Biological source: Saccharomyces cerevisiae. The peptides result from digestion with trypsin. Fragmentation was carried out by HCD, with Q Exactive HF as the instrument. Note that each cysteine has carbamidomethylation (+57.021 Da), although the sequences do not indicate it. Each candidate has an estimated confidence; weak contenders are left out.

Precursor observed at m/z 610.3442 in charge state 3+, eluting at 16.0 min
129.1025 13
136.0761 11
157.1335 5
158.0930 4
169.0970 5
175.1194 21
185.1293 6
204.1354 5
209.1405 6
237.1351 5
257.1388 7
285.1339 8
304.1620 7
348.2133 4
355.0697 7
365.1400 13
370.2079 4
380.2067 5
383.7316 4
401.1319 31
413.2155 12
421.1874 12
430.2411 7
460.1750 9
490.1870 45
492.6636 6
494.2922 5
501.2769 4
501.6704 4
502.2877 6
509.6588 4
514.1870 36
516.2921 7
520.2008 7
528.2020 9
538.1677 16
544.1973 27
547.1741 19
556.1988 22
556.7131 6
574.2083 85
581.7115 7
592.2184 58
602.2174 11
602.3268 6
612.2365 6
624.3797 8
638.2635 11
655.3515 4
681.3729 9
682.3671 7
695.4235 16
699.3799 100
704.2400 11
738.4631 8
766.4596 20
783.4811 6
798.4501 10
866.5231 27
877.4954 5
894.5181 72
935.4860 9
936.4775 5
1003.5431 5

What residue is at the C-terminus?
Arginine, i.e. R.

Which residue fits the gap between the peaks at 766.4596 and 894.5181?
The spacing comes out at 128.0585. That corresponds to glutamine (Q), residue mass 128.0586.

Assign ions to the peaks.
175.1194 (y1), 430.2411 (y4), 501.2769 (y5), 602.3268 (y6), 699.3799 (y7), 798.4501 (y8), 624.3797 (b6), 695.4235 (b7), 348.2133 (b7++), 766.4596 (b8), 383.7316 (b8++), 894.5181 (b9), 516.2921 (b10++), 158.0930 (y1-NH3), 413.2155 (y4-NH3), 681.3729 (y7-H2O), 237.1351 (b2-NH3), 877.4954 (b9-NH3), 738.4631 (a8), 866.5231 (a9)

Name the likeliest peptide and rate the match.
RPVSIAAAQHVPTAPASR (confidence 99%)

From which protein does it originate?
Myosin-5 (MYO5, Q04439), residues 989 to 1006.

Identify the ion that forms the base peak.
The peak at m/z 699.3799 is the ion y7, which here means the last 7 residues (PTAPASR), charge 1+.

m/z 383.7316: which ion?
m/z 383.7316 corresponds to b8++, i.e. the first 8 residues (RPVSIAAA), charge 2+.

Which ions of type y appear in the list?
y1, y4, y5, y6, y7 and y8.